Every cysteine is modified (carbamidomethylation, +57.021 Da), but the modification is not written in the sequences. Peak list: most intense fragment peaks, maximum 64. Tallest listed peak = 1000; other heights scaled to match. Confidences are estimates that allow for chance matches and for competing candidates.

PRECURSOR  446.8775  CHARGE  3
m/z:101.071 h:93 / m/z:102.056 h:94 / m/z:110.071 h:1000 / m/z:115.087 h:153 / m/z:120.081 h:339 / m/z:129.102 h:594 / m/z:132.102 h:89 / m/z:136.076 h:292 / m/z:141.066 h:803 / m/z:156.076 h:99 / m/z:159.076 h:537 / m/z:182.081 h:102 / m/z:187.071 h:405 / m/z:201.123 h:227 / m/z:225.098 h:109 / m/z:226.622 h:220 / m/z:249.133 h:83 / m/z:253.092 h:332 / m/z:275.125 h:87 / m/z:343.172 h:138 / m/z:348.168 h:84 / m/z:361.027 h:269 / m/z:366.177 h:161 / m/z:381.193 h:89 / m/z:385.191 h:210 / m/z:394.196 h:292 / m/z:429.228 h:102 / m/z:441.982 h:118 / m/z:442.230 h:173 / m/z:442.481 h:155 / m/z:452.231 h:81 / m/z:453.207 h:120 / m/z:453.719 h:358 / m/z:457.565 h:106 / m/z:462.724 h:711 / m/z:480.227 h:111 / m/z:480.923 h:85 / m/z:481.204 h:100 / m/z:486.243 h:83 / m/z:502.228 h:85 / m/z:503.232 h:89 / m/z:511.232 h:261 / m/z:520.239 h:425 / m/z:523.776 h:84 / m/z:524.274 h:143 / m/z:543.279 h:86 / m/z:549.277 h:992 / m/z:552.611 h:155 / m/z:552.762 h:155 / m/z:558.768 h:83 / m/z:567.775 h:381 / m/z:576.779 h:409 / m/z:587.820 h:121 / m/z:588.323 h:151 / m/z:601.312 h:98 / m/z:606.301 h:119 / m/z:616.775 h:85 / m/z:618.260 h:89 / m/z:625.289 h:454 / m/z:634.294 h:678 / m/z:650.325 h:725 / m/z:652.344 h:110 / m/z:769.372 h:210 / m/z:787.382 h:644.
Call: ADIDHHTPRNY (confident)
Chemical formula: C57H83N19O19
Calculated monoisotopic mass: 1337.6113 Da
Precursor error: -0.4 ppm
Backbone bonds with an ion: 8 of 10
Protein: Protein piccolo (PCLO, Q9Y6V0)
Order not fixed by the main ion series: P8-N10
Annotated peaks:
imm. H: 110.071
imm. Y: 136.076
a2: 159.076
y1: 182.081
b2: 187.071
internal DH-CO: 225.098
internal DH: 253.092
internal HH: 275.125
internal IDH: 366.177
y6-H2O++: 385.191
y6++: 394.196
y7-H2O++: 453.719
y7++: 462.724
internal DIDH: 481.204
internal IDHH: 503.232
y8-H2O++: 511.232
y8++: 520.239
y4: 549.277
y9-H2O++: 567.775
y9++: 576.779
y10-H2O++: 625.289
y10++: 634.294
y5: 650.325
y6-H2O: 769.372
y6: 787.382

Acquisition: This one is from Homo sapiens. Sample details: material: prefrontal cortex, sarkosyl-insoluble filament extract; clinical group: FTLD-TDP type C; extract: sarkosyl-insoluble, chymotrypsin digest; fraction: 1. The sample was digested using chymotrypsin. Note that the data were acquired on Q Exactive Plus with HCD fragmentation.